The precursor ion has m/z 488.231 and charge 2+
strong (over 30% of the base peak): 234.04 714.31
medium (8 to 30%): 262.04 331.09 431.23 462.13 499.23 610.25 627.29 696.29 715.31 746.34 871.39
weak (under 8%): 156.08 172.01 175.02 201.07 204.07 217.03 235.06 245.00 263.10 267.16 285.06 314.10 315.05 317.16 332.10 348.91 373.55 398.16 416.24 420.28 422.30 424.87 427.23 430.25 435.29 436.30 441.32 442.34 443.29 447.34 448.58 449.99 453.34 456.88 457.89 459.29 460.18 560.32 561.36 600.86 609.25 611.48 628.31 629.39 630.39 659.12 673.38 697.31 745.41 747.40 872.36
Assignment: NFSQTIEH
Probability: 0.99
Could also be: n/a
PTMs: none | Elemental formula: C42H62N12O15 | Calculated monoisotopic mass: 974.4458 Da | Cleavages seen: 7 of 7 | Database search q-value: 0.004 | Taxon: Mesomycoplasma hyopneumoniae | Precursor neutral mass: 974.447 Da | Cleavage: one end was not made by the enzyme
Annotation: y1 (156.08) | a2 (234.04) | b2-NH3 (245.00) | b2 (262.04) | y2-H2O (267.16) | y2 (285.06) | b3-H2O (331.09) | y3 (398.16) | y7^2 (431.23) | y4 (499.23) | y5-H2O (609.25) | y5-NH3 (610.25) | y5 (627.29) | y5 iso1 (628.31) | b6-H2O (673.38) | y6-H2O (696.29) | y6 (714.31) | y6 iso1 (715.31)

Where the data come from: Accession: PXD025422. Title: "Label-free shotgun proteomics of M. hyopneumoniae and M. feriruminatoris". Organisms in this study: Mesomycoplasma hyopneumoniae 232 and Mycoplasma feriruminatoris. Sample conditions: strain: 232; material: cells; medium: Hayflick medium without glucose with 0.5% sodium pyruvate; time: 48 h growth. Proteins were digested with trypsin. Acquisition: CID on LTQ Orbitrap Velos. Fragment tolerance: 0.5 m/z.